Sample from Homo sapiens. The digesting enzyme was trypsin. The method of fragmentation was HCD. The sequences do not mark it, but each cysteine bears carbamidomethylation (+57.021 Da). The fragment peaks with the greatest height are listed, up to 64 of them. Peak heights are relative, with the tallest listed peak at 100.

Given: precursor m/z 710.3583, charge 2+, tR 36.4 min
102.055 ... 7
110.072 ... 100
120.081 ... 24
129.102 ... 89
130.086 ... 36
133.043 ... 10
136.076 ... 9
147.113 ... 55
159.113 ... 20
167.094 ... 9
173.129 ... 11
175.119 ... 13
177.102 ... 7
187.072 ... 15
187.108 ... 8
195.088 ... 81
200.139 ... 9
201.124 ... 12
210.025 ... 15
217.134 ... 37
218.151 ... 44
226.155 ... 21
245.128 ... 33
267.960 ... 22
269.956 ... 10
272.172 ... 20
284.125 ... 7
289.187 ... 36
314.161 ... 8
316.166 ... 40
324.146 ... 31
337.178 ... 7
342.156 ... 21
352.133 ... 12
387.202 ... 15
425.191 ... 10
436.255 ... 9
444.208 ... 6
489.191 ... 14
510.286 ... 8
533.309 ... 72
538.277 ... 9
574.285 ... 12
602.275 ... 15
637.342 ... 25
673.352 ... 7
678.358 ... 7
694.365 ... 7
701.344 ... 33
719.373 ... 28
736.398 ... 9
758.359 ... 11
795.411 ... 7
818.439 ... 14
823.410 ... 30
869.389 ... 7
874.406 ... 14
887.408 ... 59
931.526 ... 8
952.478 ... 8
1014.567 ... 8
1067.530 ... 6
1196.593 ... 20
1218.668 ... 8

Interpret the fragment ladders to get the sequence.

The precursor appears at m/z 710.3583 with charge 2+; its neutral mass is 1418.702 Da.

The y-ion series, read from the C-terminus, with a start of 19.018 (water plus a proton):
y1 147.113: +128.095 = K
y2 218.151: +71.038 = A
y3 289.187: +71.036 = A
y4 436.255: +147.068 = F
y5 533.309: +97.054 = P
y(n) 719.373: +186.064 = a gap that may be W, or A + D, or E + G (this step gives no order)
y(n) 818.439: +99.066 = V
y(n) 931.526: +113.087 = L/I
From the last y ion to the whole peptide (MH+): 488.18 = residues not identified by this step

b series read N-terminus first; origin at a proton (1.007):
b2 195.088: +194.081 = a gap that may be G + H (this step gives no order)
b3 342.156: +147.068 = F
b4 489.191: +147.035 = M(+15.99)
b5 602.275: +113.084 = L/I
b6 701.344: +99.069 = V
b7 758.359: +57.015 = G
b8 887.408: +129.049 = E

Combined: {194.081}FM[Oxidation]LVGEPFAAK. These steps give only the mass of each gap. L = Leu or Ile.

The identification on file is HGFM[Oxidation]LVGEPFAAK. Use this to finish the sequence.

Gap 194.081 -> HG (194.080)
Calculated mass 1418.702 Da; observed 1418.702 Da.

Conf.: near certain
Fragment assignments: 147.113 y1, 218.151 y2, 289.187 y3, 436.255 y4, 533.309 y5, 719.373 y7, 818.439 y8, 931.526 y9, 195.088 b2, 342.156 b3, 489.191 b4, 602.275 b5, 701.344 b6, 758.359 b7, 887.408 b8, 444.208 b8++, 129.102 y1-H2O, 130.086 y1-NH3, 200.139 y2-H2O, 201.124 y2-NH3, 1014.567 y10-CH4SO, 324.146 b3-H2O, 425.191 b4-CH4SO, 538.277 b5-CH4SO, 637.342 b6-CH4SO, 694.365 b7-CH4SO, 823.410 b8-CH4SO, 1067.530 b10-CH4SO, 167.094 a2, 314.161 a3, 574.285 a5, 673.352 a6, 678.358 prec-CH4SO++, 187.072 internal GE, 217.134 internal PF-CO, 245.128 internal PF, 284.125 internal GEP, 316.166 internal PFA, 352.133 internal GFM[Oxidation], 387.202 internal PFAA, 102.055 E immonium, 110.072 H immonium, 120.081 F immonium